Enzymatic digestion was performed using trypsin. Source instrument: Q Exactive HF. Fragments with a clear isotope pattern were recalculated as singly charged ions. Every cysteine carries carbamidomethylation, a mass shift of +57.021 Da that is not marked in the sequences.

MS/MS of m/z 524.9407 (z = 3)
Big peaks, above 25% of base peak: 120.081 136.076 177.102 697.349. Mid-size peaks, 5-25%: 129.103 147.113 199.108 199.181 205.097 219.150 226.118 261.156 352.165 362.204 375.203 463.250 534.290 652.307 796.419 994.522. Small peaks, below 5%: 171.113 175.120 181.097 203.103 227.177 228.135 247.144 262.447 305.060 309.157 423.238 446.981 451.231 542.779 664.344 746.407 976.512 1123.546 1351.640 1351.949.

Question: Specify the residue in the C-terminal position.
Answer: That is lysine (K).

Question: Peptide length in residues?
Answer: The peptide has 14 residues.

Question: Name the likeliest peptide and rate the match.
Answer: GFFVQPTVYATTNK 99%

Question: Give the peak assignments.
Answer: 147.113 = y1; 261.156 = y2; 362.204 = y3; 463.250 = y4; 534.290 = y5; 697.349 = y6; 796.419 = y7; 994.522 = y9; 205.097 = b2; 352.165 = b3; 451.231 = b4; 129.103 = y1-H2O; 976.512 = y9-H2O; 177.102 = a2; 423.238 = a4; 171.113 = int. PT-CO; 181.097 = int. PT-H2O; 199.108 = int. PT; 203.103 = int. TT; 219.150 = int. FV-CO; 226.118 = int. QP; 228.135 = int. VQ; 247.144 = int. FV; 375.203 = int. FVQ; 120.081 = imm F; 136.076 = imm Y

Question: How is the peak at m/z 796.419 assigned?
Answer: m/z 796.419 is assigned as y7, that is, the last 7 residues (VYATTNK), charge 1+.